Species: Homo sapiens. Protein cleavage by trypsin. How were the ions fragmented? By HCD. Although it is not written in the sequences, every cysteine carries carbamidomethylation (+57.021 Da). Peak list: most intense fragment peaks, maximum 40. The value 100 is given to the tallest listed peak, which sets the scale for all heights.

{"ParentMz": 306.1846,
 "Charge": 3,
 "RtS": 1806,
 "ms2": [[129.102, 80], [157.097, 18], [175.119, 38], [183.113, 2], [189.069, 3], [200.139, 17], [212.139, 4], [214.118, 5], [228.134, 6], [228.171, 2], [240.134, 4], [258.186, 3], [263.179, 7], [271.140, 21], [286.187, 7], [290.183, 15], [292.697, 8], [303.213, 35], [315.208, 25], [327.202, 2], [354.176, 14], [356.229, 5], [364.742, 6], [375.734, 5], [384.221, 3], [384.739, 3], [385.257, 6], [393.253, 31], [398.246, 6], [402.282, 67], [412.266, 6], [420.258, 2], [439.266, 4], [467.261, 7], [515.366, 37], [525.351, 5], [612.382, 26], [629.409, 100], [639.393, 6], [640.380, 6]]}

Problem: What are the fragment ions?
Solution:
y1 +R: 175.119
y2 +K: 303.213
y3 +V: 402.282
y4 +I: 515.366
y4++: 258.186
y5 +N: 629.409
y5++: 315.208
y6++ +V: 364.742
y7++ +G: 393.253
b2 +MG: 189.069
y2-NH3: 286.187
y3-NH3: 385.257
y5-NH3: 612.382
y6-NH3++: 356.229
y7-NH3++: 384.739
internal GV-CO: 129.102
internal GV: 157.097
internal NI-CO: 200.139
internal VN: 214.118
internal NI: 228.134
internal VK: 228.171
internal GVN: 271.140
internal VNI: 327.202
internal GVNI: 384.221

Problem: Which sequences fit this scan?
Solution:
- MGVNIVKR [99%]

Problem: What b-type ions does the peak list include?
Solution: b2.

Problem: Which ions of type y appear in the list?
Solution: y1, y2, y3, y4, y5, y6 and y7.

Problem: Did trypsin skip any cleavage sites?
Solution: The sequence shows 1: after K7.

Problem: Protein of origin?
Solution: Fatty acid-binding protein, intestinal (FABP2, P12104), residues 22 to 29.